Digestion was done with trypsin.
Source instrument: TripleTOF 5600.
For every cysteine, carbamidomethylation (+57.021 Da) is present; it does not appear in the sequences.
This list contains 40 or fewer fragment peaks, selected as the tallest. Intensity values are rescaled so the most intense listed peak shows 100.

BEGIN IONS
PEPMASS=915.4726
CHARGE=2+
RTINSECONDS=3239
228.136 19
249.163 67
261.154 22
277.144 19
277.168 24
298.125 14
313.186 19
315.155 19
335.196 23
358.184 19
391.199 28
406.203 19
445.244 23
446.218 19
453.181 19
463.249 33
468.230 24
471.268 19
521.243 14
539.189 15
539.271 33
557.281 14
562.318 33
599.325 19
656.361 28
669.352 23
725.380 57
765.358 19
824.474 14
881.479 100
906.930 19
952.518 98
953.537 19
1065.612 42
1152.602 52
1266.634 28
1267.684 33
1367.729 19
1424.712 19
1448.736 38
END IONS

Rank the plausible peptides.
#1 YLEGTNSIAGVYVQSTK	near certain

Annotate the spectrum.
- 881.479: y_8
- 952.518: y_9
- 249.163: a_2
- 725.380: y_6
- 1065.612: y_10
- 562.318: y_5
- 463.249: y_4
- 391.199: int YVQ
- 335.196: y_3
- 445.244: y_4-18
- 406.203: b_3
- 446.218: y_4-17
- 1424.712: y_14
- 228.136: int VQ
- 765.358: b_7
- 1367.729: y_13

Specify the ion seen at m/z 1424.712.
m/z 1424.712 is due to y_14, that is, the last 14 residues (GTNSIAGVYVQSTK), charge 1+.

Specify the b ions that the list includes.
b3 and b7.

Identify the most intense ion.
That peak, m/z 881.479, is y_8: the last 8 residues (GVYVQSTK), charge 1+.

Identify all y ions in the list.
y3, y4, y5, y6, y8, y9, y10, y13 and y14.